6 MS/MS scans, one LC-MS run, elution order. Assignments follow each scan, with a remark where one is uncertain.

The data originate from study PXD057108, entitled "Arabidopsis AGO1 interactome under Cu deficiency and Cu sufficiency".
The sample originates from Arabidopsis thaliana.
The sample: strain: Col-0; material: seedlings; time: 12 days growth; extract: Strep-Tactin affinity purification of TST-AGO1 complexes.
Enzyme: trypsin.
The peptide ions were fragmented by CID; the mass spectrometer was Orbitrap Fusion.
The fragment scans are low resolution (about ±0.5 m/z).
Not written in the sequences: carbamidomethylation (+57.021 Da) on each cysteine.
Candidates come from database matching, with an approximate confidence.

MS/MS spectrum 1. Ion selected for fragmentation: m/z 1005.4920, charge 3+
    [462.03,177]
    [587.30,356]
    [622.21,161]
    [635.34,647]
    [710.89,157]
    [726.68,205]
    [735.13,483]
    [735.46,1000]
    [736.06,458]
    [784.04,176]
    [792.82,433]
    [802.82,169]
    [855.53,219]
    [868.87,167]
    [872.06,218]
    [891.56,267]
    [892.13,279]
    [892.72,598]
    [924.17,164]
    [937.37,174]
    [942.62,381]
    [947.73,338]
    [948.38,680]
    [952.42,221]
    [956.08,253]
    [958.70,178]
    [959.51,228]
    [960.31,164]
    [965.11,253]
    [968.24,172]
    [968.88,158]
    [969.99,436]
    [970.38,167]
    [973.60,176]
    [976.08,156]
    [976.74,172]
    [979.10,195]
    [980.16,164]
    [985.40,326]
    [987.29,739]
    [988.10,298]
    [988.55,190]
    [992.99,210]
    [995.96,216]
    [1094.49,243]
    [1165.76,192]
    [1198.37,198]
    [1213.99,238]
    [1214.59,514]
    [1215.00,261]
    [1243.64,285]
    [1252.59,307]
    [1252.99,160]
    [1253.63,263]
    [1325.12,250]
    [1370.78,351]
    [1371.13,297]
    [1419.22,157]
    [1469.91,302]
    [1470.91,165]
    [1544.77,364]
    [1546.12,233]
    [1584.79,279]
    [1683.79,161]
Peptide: KGGACIPPPPNLQVDPETGTYADGSTDKK via the M+1 peak
Estimated confidence: strong
Other contenders: none
Formula: C129H205N35O46S; Bonds covered: 8 of 28; Species: Arabidopsis thaliana
Peak labels:
y14++ 735.46
y6 635.34
y23++ 1214.59
y15++ 792.82
b15 1544.77
b6 587.30
y12 1243.64
y15 1584.79
b19-H2O++ 956.08
b19++ 965.11
y22++ 1165.76
y15-H2O++ 784.04
y16 1683.79

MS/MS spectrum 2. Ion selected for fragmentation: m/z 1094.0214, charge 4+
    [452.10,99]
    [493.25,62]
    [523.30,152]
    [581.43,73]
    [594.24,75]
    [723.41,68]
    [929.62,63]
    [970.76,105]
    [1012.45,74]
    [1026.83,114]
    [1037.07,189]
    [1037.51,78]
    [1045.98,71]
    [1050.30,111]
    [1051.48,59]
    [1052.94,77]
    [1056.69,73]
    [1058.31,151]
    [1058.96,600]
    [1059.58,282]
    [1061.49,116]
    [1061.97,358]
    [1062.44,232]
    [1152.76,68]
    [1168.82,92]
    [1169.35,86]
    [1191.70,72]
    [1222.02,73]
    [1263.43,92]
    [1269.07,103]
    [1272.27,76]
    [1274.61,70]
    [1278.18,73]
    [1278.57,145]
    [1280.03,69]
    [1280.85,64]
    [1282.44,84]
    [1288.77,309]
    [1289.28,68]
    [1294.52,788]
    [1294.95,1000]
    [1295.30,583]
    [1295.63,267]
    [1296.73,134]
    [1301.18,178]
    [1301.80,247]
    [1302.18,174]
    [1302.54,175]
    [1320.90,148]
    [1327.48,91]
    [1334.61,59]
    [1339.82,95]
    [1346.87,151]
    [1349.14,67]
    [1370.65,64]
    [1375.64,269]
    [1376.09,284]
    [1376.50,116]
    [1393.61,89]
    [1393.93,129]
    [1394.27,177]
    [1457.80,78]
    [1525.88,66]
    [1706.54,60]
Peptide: no reliable match

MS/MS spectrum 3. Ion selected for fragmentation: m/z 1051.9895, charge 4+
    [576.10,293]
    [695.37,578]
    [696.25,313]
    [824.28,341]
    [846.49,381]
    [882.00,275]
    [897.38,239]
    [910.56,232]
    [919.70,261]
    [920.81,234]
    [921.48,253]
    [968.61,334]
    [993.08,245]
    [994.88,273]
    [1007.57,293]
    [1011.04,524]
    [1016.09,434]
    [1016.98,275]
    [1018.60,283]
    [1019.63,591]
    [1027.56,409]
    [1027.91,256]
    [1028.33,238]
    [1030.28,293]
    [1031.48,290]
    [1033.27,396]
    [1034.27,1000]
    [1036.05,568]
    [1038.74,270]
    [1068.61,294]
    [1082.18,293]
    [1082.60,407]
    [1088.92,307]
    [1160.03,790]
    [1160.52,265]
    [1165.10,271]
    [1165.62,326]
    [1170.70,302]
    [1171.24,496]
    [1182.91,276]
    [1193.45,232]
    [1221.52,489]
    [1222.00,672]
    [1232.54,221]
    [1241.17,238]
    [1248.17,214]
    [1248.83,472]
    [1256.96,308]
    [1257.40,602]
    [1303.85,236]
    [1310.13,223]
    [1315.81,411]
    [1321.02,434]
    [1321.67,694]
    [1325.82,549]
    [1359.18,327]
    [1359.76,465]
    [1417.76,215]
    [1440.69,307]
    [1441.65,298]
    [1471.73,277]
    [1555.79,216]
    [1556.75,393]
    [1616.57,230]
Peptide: KLENLESEILEQQHAGSIDNDVSVDDDKNASDYCQPK via the M+1 peak
Estimated confidence: moderate
Other contenders: KLENLESEILEQQHAGSIDN(deam)DVSVDDDKNASDYCQPK [very weak]
Peak labels (first sequence):
y31+++ 1160.03
y22++ 1222.00
y23++ 1257.40
y5 695.37
y11 or y24++ 1325.82
y36+++ 1359.76
y9 1082.60
b14++ 846.49
y8 968.61
y5 isotope 696.25
y12 1440.69
y12 isotope 1441.65
b21++ 1182.91
b15++ 882.00
b9-H2O 1038.74
y7 897.38
b16++ 910.56
y21++ 1193.45
b22++ 1232.54
y13 1555.79
y23-H2O++ 1248.17

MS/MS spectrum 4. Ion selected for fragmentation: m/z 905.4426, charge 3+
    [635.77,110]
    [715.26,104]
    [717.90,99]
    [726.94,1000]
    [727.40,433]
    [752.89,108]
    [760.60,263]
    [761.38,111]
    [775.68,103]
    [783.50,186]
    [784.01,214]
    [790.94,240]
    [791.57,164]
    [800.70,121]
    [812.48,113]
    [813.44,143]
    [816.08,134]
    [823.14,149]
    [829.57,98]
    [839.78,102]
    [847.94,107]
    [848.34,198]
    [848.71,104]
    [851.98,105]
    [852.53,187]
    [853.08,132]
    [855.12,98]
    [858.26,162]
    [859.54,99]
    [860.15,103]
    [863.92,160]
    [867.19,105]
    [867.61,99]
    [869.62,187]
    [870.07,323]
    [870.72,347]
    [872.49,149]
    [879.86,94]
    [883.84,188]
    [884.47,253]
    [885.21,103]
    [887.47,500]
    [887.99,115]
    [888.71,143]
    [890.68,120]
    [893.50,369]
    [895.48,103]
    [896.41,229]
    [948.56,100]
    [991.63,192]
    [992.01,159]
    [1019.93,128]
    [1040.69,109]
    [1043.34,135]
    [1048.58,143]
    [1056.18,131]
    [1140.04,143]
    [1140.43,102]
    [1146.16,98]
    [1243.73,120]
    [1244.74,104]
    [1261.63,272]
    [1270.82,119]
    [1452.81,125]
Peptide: NSQDTWSQGGSLPSPTPNQITTPTAK via the M+1 peak
Estimated confidence: weak
Other contenders: none
Peak labels:
y14++ 726.94
b17++ 870.72
b12 1261.63
y20++ 991.63
y15++ 783.50
b20++ 1048.58
b10-H2O 1043.34
y14 1452.81
y8 859.54

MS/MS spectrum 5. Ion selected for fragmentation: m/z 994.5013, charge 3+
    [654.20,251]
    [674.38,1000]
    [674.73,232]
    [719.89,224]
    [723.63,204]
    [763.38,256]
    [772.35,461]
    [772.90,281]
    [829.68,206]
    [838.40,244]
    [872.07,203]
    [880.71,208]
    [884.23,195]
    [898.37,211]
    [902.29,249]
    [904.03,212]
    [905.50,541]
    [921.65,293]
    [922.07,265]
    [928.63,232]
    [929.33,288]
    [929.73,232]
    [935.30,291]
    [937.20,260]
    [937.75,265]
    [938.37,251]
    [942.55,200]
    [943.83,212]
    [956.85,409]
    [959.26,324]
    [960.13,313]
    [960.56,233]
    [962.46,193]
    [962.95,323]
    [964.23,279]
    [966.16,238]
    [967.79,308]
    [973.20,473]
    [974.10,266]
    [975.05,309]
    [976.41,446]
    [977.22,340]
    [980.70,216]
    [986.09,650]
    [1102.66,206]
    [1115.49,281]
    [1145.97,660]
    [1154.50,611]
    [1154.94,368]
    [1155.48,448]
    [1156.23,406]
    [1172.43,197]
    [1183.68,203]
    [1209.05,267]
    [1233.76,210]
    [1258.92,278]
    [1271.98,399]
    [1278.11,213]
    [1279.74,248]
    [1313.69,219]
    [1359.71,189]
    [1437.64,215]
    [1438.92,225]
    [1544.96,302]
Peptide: HDPSVQLGGSSATSLPTSQTNQIPLSMAR via the M+1 peak
Estimated confidence: weak
Other contenders: none
Peak labels:
y6 674.38
b23++ 1154.50
y14++ 772.35
b20++ 976.41
b15 1437.64
y22++ 1102.66

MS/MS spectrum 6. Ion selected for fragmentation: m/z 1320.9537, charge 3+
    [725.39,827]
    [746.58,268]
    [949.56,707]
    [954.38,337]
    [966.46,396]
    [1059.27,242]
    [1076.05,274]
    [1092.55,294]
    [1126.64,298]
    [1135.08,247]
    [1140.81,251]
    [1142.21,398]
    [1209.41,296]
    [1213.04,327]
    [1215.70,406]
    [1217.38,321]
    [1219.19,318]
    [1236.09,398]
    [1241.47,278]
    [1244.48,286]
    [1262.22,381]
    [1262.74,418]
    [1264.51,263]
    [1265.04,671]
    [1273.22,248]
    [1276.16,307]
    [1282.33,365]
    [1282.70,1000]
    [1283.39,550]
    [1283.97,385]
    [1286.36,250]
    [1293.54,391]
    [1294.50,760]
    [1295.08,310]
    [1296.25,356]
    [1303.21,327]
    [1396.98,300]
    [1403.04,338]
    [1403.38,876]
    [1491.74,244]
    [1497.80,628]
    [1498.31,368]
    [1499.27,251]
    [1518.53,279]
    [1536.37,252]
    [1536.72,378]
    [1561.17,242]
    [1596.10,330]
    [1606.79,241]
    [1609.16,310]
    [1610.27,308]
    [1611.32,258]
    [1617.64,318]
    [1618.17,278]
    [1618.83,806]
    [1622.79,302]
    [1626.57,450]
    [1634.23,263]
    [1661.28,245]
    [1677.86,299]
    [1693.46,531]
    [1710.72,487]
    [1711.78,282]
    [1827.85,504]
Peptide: MGGTTQYTVNNQMVNATLMNIADNPTNVQLPGM(ox)YNK via the M+1 peak
Estimated confidence: moderate
Other contenders: none
Peak labels:
y6 725.39
b28++ 1497.80
b16 1710.72
b21++ 1142.21
y8 966.46
y25++ 1396.98
y15 1677.86
b16 isotope 1711.78
b30++ 1618.17
y13++ 746.58
y13 1491.74
y28++ 1561.17
y14 1606.79